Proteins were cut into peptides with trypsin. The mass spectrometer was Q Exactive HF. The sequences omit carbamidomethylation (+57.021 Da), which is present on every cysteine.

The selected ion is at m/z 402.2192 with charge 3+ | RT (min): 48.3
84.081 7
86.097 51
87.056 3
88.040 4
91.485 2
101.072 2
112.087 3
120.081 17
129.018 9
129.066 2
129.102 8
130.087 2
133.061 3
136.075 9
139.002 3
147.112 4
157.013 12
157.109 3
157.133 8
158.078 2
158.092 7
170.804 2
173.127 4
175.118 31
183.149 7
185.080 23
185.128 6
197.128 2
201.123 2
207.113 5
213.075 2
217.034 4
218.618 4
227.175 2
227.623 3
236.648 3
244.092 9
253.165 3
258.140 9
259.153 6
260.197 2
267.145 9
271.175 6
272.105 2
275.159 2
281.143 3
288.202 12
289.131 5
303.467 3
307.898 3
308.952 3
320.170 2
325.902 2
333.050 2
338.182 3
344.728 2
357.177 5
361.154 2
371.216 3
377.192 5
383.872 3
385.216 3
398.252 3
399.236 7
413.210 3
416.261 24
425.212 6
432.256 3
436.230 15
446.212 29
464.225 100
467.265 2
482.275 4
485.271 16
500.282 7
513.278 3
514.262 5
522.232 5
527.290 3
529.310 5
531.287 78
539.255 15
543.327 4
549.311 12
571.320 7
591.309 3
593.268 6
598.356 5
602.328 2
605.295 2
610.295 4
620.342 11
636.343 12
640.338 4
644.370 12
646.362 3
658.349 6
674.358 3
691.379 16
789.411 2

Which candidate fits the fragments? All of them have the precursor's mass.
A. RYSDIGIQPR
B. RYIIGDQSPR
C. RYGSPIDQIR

Candidate C. A count of matched b and y ions gives 3 for A, 2 for B and 11 for C.

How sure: high
Identified fragments: imm L/I 86.097; imm D 88.040; imm Q 101.072; imm R-NH3 112.087; imm Y 136.075; y1-H2O 157.109; y1-NH3 158.092; y1 175.118; int. DQ 244.092; y2-NH3 271.175; b5++ 281.143; y2 288.202; b2 320.170; int. IDQ 357.177; y6++ 371.216; b3 377.192; y3-H2O 398.252; y3-NH3 399.236; y3 416.261; a4 436.230; b4-H2O 446.212; b4 464.225; y4-H2O 513.278; y4-NH3 514.262; y4 531.287; y5 644.370; a6 646.362; b6 674.358